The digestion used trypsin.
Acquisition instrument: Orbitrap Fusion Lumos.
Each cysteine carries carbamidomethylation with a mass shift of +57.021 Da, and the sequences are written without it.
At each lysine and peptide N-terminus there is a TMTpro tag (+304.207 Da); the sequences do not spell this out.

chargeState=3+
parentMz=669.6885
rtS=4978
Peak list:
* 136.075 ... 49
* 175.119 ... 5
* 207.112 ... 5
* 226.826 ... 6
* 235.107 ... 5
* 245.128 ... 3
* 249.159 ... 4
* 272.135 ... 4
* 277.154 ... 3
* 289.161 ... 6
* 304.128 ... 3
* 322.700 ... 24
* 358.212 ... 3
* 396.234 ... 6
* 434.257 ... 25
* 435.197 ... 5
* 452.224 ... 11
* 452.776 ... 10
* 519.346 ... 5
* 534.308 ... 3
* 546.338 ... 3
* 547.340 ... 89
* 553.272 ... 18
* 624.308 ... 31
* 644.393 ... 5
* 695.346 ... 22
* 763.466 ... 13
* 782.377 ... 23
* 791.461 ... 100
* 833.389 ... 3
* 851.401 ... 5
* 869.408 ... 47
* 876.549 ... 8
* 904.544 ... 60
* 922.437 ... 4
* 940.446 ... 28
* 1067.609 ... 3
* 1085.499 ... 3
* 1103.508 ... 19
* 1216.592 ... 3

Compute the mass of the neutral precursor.
Mass (neutral) 2006.044 Da, computed as (m/z − 1.00728) × 3.

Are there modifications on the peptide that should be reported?
No.

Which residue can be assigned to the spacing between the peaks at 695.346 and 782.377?
Observed 87.031, residue mass 87.032, matched to serine (S).

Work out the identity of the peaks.
b4 = 791.46, b2 = 547.34, b5 = 904.54, immonium Y = 136.08, y9 = 869.41, y6 = 624.31, y10 = 940.45, b1 = 434.26, y8 = 782.38, y7 = 695.35, y11 = 1103.51, y5 = 553.27, a4 = 763.47, y4 = 452.22, a5 = 876.55, y3 = 289.16, y4-NH3 = 435.20, int. YA = 235.11, b3 = 644.39, a2 = 519.35, int. YA-CO = 207.11, y1 = 175.12, y9-H2O = 851.40, y10-H2O = 922.44, int. LY-CO = 249.16, y3-NH3 = 272.14, int. LY = 277.15, y11-H2O = 1085.50, y12 = 1216.59, int. IPF = 358.21, b6 = 1067.61, int. PF = 245.13

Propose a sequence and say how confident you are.
EIPFLYASSAATYGGR [99%]